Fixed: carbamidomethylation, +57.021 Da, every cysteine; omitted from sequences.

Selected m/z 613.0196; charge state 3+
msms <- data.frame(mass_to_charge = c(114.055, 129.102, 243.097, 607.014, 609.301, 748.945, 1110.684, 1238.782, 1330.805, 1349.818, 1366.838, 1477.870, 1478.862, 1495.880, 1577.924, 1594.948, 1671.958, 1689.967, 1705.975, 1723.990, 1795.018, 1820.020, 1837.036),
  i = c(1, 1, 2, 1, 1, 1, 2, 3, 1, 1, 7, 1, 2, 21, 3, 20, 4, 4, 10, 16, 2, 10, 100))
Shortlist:
* [Acetyl]-AEVEQKKKRTFRKF (99%)
Mods: acetylation on the N-terminus
Calculated mass: 1836.0370 Da
Precursor error: -0.0 ppm
Share of listed intensity explained: 91%
Observed mass: 1836.037 Da
Stretches of unproven order: K7-K13
Assignments:
* 1110.684 = y8
* 1238.782 = y9
* 1366.838 = y10
* 1495.880 = y11
* 1594.948 = y12
* 1723.990 = y13
* 114.055 = b1
* 243.097 = b2
* 1671.958 = b13
* 1349.818 = y10-NH3
* 1477.870 = y11-H2O
* 1478.862 = y11-NH3
* 1577.924 = y12-NH3
* 1705.975 = y13-H2O
* 607.014 = prec-H2O+++
* 1837.036 = prec

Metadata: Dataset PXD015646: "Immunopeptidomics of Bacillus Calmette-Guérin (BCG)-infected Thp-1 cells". Experimental condition: organism: Homo sapiens infected with Mycobacterium bovis BCG; strain: THP-1; material: macrophage-like cells (PMA-differentiated); treatment: infection with BCG-GFP; extract: HLA class I-bound peptides (W6/32 immunoprecipitation); fraction: pooled odd HPLC fractions. Which protease was used? None; the peptides were measured undigested. Tandem mass spectra were obtained on Orbitrap Fusion Lumos.